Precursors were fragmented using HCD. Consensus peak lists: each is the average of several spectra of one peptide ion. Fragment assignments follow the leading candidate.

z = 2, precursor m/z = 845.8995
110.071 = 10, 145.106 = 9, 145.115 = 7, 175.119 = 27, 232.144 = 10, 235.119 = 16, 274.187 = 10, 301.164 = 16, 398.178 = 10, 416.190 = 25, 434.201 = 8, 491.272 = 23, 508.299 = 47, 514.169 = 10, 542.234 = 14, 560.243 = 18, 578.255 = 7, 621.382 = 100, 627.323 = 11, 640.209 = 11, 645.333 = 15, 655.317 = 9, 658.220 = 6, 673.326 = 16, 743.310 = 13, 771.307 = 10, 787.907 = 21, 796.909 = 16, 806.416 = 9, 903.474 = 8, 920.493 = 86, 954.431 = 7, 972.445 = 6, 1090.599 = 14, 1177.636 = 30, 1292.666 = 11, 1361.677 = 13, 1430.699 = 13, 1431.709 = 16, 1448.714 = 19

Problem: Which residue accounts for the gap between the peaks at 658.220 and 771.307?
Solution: Observed 113.087, residue mass 113.084, matched to leucine or isoleucine (L/I).

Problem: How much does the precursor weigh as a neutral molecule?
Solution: The value is 1689.784 Da, the product of (m/z − 1.00728) and 2.

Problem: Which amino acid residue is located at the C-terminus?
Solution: Arginine, written R.

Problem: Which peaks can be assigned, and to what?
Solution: y1+ (175.119), y2+ (274.187), y4+ (508.299), y5+ (621.382), y8+ (920.493), y10+ (1090.599), y11+ (1177.636), y12+ (1292.666), b1+ (232.144), b3+ (514.169), b5+ (658.220), b6+ (771.307), y4-NH3+ (491.272), y7-NH3+ (806.416), y8-NH3+ (903.474), y13-H3PO4+ (1361.677), b2-H3PO4+ (301.164), b3-H3PO4+ (416.190), b5-H3PO4+ (560.243), b5-H2O+ (640.209), b6-H3PO4+ (673.326), b9-H3PO4+ (972.445), a6+ (743.310), parent-H3PO4++ (796.909), int(PH) (235.119), immonium H (110.071), tag ion (145.106)

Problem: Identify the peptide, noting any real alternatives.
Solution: [+144.1021]-SS[+79.9663]DSGLPSDIPHVR
Match probability: 98%